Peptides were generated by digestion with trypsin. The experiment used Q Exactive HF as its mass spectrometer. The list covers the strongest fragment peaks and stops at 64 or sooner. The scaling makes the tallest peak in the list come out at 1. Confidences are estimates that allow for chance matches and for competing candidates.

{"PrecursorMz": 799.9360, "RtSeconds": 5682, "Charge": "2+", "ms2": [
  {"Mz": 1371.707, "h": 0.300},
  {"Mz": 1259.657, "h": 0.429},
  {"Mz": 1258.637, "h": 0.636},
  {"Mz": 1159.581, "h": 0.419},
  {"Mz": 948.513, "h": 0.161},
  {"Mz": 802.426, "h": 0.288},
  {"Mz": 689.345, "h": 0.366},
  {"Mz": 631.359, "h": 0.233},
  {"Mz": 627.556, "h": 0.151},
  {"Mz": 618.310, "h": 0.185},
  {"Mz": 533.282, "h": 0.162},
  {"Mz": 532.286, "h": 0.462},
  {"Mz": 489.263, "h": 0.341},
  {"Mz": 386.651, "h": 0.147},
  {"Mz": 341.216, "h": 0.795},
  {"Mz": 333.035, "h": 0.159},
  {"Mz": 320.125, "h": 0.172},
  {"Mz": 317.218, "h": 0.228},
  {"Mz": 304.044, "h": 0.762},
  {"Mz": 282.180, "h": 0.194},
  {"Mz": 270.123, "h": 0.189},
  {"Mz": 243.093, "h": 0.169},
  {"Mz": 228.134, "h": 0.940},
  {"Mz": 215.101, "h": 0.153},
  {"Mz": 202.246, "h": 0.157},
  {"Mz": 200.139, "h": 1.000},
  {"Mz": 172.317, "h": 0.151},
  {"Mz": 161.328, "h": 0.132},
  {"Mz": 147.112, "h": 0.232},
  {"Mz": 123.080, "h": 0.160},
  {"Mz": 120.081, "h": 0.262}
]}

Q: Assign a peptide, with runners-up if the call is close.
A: NLIVDELLAEGDGLK
Confidence: near certain, 99%

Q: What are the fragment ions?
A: a(2) (200.139), b(2) (228.134), b(3) (341.216), y(12) (1258.637), y(11) (1159.581), y(7) (689.345), y(5) (489.263), y(8) (802.426), y(1) (147.112), y(3) (317.218), y(6) (618.310), internal VD (215.101)

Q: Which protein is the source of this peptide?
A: Pumilio-family RNA binding repeat-containing protein (TGME49_260600, S8F7J5), residues 1419 to 1433.